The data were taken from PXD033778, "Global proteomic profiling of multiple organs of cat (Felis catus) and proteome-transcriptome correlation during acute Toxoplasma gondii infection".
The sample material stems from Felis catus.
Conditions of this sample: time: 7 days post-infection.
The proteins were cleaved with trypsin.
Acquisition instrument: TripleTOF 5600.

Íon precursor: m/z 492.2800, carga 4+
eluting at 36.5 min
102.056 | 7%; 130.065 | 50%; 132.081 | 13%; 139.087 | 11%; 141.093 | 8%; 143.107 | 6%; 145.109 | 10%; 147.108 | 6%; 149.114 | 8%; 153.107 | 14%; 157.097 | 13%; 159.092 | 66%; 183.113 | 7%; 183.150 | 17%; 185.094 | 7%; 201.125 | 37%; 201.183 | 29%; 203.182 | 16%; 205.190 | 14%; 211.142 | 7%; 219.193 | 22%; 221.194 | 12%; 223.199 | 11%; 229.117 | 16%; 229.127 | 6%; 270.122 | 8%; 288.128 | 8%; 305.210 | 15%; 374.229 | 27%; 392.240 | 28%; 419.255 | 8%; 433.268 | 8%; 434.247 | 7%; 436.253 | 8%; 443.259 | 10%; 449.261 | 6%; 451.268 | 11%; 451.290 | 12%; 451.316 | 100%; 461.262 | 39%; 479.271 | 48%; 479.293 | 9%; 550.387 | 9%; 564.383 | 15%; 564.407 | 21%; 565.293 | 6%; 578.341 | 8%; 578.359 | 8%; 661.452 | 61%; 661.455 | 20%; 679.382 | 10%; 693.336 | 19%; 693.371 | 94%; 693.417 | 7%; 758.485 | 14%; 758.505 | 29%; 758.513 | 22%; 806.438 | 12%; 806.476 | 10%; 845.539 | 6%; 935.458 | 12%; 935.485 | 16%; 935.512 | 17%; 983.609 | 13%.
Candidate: (+304.21)-SSVDLEWSPPLK(+304.21) [99%]
Molecular formula: C76[13C]14H144N20[15N]2O26
Monoisotopic mass: 1965.1033 Da
Share of listed intensity explained: 49%
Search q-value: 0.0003
Organism: Felis catus
Peaks accounted for: {"451.316": "y1", "693.371": "b4", "159.092": "immonium W", "479.271": "b2", "461.262": "b2-H2O", "201.125": "int. DL-CO", "758.505": "y4", "392.240": "b1", "564.407": "y2", "661.455": "y3", "935.512": "b6", "183.150": "int. PL-CO", "229.117": "int. DL", "305.210": "whole tag", "451.290": "a2", "578.341": "b3", "211.142": "int. PL", "102.056": "immonium E", "845.539": "y5"}